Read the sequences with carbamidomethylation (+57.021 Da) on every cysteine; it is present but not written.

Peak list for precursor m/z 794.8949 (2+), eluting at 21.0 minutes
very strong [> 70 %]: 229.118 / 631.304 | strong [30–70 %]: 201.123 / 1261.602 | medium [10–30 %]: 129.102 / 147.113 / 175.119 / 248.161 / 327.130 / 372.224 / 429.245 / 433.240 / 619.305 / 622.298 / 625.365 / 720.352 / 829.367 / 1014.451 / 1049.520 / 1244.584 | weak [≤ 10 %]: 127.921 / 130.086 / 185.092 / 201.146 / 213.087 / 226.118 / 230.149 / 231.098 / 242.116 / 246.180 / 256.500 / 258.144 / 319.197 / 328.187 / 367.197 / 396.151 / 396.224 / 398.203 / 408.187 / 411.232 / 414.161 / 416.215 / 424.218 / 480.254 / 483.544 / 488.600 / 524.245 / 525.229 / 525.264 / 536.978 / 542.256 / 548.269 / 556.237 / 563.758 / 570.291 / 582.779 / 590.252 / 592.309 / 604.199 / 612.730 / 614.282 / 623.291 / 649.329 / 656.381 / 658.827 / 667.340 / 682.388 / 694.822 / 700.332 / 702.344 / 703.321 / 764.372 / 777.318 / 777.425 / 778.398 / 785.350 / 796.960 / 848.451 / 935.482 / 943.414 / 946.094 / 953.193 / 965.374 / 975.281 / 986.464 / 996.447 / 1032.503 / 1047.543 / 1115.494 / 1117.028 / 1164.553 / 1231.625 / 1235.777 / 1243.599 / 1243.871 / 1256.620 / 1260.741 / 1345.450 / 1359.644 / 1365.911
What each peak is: 147.113 -> y1 +K, 248.161 -> y2 +T, 319.197 -> y3 +A, 433.240 -> y4 +N, 548.269 -> y5 +D, 619.305 -> y6 +A, 720.352 -> y7 +T, 848.451 -> y8 +K, 935.482 -> y9 +S, 1049.520 -> y10 +N, 525.264 -> y10(2+), 1164.553 -> y11 +D, 582.779 -> y11(2+), 1261.602 -> y12 +P, 631.304 -> y12(2+), 229.118 -> b2 +DL, 328.187 -> b3 +V, 129.102 -> y1-H2O, 130.086 -> y1-NH3, 230.149 -> y2-H2O, 416.215 -> y4-NH3, 702.344 -> y7-H2O, 703.321 -> y7-NH3, 1032.503 -> y10-NH3, 1243.599 -> y12-H2O, 1244.584 -> y12-NH3, 622.298 -> y12-H2O(2+), 201.123 -> a2, 185.092 -> int. PD-CO, 213.087 -> int. PD, 327.130 -> int. PDN, 414.161 -> int. PDNS, 542.256 -> int. PDNSK
ID: DLVPDNSKTADNATK (confidence 0.99)
Error: +0.8 ppm; Bond coverage: 13 of 14; Organism: Homo sapiens; Observed mass: 1587.775 Da; Order not shown by the fragments: D1-L2

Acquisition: Species of origin: Homo sapiens. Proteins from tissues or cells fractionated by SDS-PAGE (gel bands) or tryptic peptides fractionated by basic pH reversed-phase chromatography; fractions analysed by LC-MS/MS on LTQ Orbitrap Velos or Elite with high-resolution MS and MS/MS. Sample details: clinical group: histologically normal; time: fetal; material: ovary; extract: basic reversed-phase peptide fractionation; method: basic reversed-phase fractionation, LTQ Orbitrap Elite; fraction: 11. Digestion: trypsin. For these spectra the fragmentation method was HCD.